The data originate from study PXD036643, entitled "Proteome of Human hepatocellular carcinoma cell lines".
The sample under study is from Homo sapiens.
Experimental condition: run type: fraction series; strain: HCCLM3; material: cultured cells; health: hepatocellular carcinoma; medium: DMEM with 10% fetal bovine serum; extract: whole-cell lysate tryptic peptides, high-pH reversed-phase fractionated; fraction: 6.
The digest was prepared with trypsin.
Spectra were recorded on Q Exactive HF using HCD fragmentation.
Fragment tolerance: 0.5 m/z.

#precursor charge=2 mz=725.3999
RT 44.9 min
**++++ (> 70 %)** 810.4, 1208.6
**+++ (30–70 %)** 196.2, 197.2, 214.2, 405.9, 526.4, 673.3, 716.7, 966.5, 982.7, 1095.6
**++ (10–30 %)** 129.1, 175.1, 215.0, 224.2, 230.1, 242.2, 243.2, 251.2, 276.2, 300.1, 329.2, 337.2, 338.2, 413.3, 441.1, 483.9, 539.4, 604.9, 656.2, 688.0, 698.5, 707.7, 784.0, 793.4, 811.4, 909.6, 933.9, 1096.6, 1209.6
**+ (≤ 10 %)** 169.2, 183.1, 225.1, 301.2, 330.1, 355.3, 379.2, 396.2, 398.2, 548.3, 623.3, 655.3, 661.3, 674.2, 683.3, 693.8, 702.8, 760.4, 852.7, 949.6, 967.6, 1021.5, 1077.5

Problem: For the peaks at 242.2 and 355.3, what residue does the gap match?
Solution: The peaks are 113.1 apart, matching leucine or isoleucine (L/I) with residue mass 113.1.

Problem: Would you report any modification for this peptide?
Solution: None.

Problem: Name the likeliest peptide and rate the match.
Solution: QILEGVHFLHTR (0.99)

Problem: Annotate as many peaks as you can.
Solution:
mz,ion
175.1,y1
214.2,a2
224.2,b2-H2O
242.2,b2
276.2,y2
337.2,b3-H2O
338.2,b3-NH3
355.3,b3
396.2,y3-NH3
405.9,y6^2
413.3,y3
483.9,y8^2
526.4,y4
548.3,y9^2
604.9,y10^2
623.3,b6-NH3
655.3,y5-H2O
661.3,y11^2
673.3,y5
674.2,y5 M+1
716.7,precursor-H2O^2
760.4,b7-NH3
793.4,y6-NH3
810.4,y6
811.4,y6 M+1
909.6,y7
949.6,y8-NH3
966.5,y8
967.6,y8 M+1
1077.5,y9-H2O
1095.6,y9
1096.6,y9 M+1
1208.6,y10
1209.6,y10 M+1

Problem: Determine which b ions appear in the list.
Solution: b2 and b3.

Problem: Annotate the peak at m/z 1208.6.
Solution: The peak at m/z 1208.6 is assigned to y10, which represents the last 10 residues (LEGVHFLHTR), charge 1+.